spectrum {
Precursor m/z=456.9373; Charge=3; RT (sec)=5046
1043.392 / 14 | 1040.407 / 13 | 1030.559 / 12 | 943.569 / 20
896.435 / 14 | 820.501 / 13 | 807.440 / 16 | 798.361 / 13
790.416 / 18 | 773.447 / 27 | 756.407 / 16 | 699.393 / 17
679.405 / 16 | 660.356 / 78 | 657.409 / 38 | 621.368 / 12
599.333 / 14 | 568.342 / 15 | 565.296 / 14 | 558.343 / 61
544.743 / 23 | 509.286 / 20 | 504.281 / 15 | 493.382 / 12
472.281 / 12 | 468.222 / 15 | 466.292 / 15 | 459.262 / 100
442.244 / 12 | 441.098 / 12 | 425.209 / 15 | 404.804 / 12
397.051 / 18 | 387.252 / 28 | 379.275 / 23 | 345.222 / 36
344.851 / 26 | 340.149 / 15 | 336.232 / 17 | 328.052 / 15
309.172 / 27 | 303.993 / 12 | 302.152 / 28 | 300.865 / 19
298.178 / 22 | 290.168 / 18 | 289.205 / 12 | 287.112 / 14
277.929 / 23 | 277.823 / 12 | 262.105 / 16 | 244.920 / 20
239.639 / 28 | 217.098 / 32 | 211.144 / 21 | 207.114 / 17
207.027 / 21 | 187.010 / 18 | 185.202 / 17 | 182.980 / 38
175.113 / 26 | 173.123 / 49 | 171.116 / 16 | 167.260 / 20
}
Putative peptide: MGLPISLVVAVNR
Certainty: 90%
Modifications: none; Chemical formula: C61H109N17O16S; Calculated monoisotopic mass: 1367.7959 Da; Precursor mass error: -4.2 ppm; Backbone bonds with an ion: 5 of 12; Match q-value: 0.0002; Species: Rattus norvegicus; Residues the ladder does not order: M1-L3, P4-S6, A10-R13
Peak annotations: y(4) = 459.262, y(5) = 558.343, y(6) = 657.409, b(3) = 302.152, b(6) = 599.333, y(4)-NH3 = 442.244

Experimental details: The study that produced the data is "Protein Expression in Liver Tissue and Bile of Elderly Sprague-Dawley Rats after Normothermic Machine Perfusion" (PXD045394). Species sampled: Rattus norvegicus. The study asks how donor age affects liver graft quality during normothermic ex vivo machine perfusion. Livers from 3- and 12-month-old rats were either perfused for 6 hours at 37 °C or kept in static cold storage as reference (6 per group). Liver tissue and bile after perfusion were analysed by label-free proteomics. Protease used: trypsin. The instrument in this experiment was impact II.